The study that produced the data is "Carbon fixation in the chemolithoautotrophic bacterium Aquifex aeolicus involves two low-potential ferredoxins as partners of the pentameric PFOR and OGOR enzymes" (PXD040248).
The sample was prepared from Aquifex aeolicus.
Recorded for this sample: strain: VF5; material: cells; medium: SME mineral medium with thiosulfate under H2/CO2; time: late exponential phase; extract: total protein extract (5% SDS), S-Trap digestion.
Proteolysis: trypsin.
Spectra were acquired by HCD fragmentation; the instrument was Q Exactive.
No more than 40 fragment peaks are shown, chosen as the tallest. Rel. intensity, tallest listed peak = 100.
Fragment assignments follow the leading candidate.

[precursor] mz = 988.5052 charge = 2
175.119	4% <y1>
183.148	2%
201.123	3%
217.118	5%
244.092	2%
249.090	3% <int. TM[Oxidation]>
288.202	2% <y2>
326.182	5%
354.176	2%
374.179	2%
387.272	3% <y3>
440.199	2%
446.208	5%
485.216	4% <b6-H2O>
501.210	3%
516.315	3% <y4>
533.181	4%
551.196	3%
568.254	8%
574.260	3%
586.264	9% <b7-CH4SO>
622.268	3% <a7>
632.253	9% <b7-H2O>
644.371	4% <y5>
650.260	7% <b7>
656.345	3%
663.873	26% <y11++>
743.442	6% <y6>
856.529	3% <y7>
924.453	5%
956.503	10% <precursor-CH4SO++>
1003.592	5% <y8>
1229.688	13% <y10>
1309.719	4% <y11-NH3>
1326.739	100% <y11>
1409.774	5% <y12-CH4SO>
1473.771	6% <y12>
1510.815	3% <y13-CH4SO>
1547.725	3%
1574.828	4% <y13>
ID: VGGGMTM[Oxidation]PPEFIVQEVLR
Match confidence: confident
Formula: C87H142N22O26S2
Monoisotopic mass: 1974.9907 Da
Mass error: +2.6 ppm
Explained intensity: 80%
Bonds covered: 12 of 17
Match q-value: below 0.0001
Observed mass: 1974.996 Da